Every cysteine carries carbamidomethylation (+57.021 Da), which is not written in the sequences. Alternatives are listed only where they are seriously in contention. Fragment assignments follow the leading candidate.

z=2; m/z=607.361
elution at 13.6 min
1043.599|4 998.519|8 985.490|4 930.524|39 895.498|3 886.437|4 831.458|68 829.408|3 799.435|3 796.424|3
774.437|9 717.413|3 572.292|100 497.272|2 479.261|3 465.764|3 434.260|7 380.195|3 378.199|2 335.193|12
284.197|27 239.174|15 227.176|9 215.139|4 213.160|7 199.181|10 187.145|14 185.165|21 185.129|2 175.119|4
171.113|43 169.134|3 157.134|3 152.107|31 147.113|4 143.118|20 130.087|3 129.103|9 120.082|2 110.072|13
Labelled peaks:
y1-H2O	129.103
y1-NH3	130.087
a2	143.118
y1	147.113
int. AI-CO	157.134
b2	171.113
int. AI	185.129
int. IV-CO	185.165
int. IV	213.160
b3	284.197
y3	335.193
y4	434.260
y9++	465.764
y6	717.413
y7	774.437
y8	831.458
y9	930.524
y10	1043.599
Leading candidate: VAIVGGSK(cr)VSTK
Probability: 90%
Modified residues: crotonylation on K8; Chemical formula: C54H96N14O17; Theoretical neutral mass: 1212.7078 Da; Explained intensity: 54%; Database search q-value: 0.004; Protein match: Phosphoglycerate kinase (pgk, Q8XD03); Protein's organism: Escherichia coli; Termini: one end was not made by the enzyme

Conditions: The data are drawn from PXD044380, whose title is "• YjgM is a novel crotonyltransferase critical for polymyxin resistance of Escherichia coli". The sample derives from Escherichia coli. Conditions of this sample: material: whole-cell protein; genotype: wild type; extract: crotonyl-lysine peptide enrichment. Peptides were generated by digestion with trypsin. Instrument and fragmentation method: Q Exactive, HCD.